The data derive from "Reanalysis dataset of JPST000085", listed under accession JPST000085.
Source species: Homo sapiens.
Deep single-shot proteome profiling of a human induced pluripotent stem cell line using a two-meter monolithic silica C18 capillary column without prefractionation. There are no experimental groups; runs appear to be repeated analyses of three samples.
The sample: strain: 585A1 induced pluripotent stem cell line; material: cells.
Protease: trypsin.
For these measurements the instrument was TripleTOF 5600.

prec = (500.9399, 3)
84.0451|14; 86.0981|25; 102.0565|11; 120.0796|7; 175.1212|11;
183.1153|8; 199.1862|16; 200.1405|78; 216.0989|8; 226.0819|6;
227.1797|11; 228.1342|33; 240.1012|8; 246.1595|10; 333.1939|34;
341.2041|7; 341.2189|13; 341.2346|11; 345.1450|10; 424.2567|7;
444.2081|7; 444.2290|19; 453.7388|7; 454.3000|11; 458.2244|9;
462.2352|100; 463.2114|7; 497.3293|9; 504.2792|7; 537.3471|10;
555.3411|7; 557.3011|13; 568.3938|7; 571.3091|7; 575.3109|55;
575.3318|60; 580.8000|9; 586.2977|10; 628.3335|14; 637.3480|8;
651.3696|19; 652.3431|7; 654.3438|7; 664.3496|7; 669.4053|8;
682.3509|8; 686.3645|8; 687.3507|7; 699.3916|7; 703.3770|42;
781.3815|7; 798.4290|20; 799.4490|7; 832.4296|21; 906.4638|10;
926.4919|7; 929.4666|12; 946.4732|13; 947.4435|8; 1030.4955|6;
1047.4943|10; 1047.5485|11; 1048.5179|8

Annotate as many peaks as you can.
462.2352  y4
200.1405  a2
575.3109  y5
703.3770  y6
333.1939  y3
228.1342  b2
86.0981  imm(L/I)
832.4296  y7
798.4290  b7
444.2290  y4-H2O
651.3696  b6-H2O
628.3335  y11-H2O^2
84.0451  imm(E-H2O)
946.4732  y8
557.3011  y5-H2O
341.2189  b3
454.3000  b4
102.0565  imm(E)
175.1212  y1
1047.4943  y9
246.1595  y2
537.3471  b5-H2O
458.2244  int LTNE
580.8000  y10^2
637.3480  y11^2
669.4053  b6
216.0989  int TN
926.4919  b8
555.3411  b5
1030.4955  y9-NH3

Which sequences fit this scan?
1) NILLTNEQLESAR (very high, 99%)

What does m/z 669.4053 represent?
The ion b6 accounts for m/z 669.4053: the first 6 residues (NILLTN), charge 1+.

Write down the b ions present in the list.
b2, b3, b4, b5, b6, b7 and b8.

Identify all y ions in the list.
y1, y2, y3, y4, y5, y6, y7, y8, y9, y10 and y11.

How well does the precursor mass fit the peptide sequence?
Since the calculated m/z is 500.9387, the error works out to +2.3 ppm.